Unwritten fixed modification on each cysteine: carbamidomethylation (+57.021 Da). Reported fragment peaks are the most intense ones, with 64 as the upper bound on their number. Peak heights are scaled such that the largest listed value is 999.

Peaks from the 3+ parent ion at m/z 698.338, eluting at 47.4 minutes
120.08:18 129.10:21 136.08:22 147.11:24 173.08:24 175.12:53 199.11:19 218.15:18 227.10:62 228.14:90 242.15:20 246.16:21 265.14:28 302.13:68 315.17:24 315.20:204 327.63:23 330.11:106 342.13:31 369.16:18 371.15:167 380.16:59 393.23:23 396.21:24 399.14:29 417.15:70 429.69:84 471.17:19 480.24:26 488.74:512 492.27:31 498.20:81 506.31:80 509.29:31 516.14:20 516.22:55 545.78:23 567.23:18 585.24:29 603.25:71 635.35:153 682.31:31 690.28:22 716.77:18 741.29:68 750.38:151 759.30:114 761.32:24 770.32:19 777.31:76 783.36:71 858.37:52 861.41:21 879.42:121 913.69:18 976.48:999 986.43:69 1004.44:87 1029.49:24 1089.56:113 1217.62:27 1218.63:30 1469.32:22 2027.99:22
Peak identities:
175.12: y1 +R
246.16: y2 +A
393.23: y3 +F
506.31: y4 +L
635.35: y5 +E
750.38: y6 +D
879.42: y7 +E
976.48: y8 +P
488.74: y8^2
1089.56: y9 +L
1217.62: y10 +Q
1004.44: b9
861.41: y7-H2O
858.37: b8-H2O
986.43: b9-H2O
199.11: PE-CO internal
227.10: PE internal
242.15: QL internal
342.13: PED internal
120.08: immonium F
1218.63: y10+i
Proposed peptides:
* CELISSN(deam)AQLPEDELFAR, 80%
* CELISSNAQ(deam)LPEDELFAR, 15%
From protein: Ubiquitin carboxyl-terminal hydrolase 9Y (USP9Y, O00507); Protein's organism: Homo sapiens

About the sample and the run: The specimen is from Homo sapiens. Precursors were fragmented using HCD.